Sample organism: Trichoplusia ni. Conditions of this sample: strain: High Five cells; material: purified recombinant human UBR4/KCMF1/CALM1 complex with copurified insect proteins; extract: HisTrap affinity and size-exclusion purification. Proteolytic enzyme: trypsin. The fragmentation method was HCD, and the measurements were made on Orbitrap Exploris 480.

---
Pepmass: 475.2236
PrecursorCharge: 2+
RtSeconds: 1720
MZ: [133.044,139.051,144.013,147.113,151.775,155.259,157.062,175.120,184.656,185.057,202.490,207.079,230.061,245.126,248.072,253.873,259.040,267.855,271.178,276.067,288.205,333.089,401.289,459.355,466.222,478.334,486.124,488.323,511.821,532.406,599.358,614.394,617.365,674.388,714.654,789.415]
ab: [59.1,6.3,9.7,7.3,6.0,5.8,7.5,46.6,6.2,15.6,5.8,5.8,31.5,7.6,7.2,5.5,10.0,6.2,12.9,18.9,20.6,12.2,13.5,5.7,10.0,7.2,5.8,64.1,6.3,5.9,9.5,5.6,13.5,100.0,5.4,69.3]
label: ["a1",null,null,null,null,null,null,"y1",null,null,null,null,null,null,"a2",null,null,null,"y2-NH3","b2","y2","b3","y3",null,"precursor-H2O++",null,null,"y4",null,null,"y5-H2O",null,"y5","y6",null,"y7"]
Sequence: C(cam)DGESLLR
How sure: 0.99
Alternative assignments: none found
Molecular formula: C37H64N12O15S | Error: -0.9 ppm | Share of listed intensity explained: 72% | Backbone bonds with an ion: 7 of 7 | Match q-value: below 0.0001 | Organism: Trichoplusia ni | Neutral mass: 948.433 Da